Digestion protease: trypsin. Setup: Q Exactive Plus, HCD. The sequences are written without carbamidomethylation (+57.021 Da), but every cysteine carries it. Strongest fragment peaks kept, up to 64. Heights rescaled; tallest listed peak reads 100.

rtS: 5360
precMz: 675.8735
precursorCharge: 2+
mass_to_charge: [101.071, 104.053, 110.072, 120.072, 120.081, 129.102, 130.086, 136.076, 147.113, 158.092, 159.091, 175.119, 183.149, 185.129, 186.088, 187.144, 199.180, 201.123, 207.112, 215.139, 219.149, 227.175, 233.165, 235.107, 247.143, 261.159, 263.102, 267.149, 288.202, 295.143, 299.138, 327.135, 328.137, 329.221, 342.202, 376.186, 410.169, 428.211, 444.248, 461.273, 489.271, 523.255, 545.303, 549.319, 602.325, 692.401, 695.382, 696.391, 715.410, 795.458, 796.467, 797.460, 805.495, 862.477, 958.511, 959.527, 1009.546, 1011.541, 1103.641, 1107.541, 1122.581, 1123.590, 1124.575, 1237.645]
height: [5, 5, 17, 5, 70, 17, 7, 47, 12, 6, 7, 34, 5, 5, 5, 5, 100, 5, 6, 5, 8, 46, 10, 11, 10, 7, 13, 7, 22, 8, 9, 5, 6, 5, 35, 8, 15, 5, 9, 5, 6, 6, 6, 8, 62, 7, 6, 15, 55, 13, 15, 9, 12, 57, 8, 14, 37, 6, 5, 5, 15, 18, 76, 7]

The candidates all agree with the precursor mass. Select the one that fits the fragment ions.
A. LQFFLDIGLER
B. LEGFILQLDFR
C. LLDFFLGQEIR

The answer is C. Matched b and y ions by option: 2 for A, 2 for B and 12 for C.

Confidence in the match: 99%
Labelled peaks: 101.071 imm(Q); 120.081 imm(F); 158.092 y1-NH3; 175.119 y1; 186.088 internal GQ; 199.180 a2; 227.175 b2; 233.165 internal FL-CO; 235.107 internal DF-CO; 261.159 internal FL; 263.102 internal DF; 267.149 internal FF-CO; 288.202 y2; 295.143 internal FF; 342.202 b3; 376.186 internal LDF; 410.169 internal DFF; 428.211 internal LGQE; 461.273 a4; 489.271 b4; 523.255 internal LDFF; 545.303 y4; 602.325 y5; 715.410 y6; 862.477 y7; 1009.546 y8; 1107.541 y9-NH3; 1124.575 y9; 1237.645 y10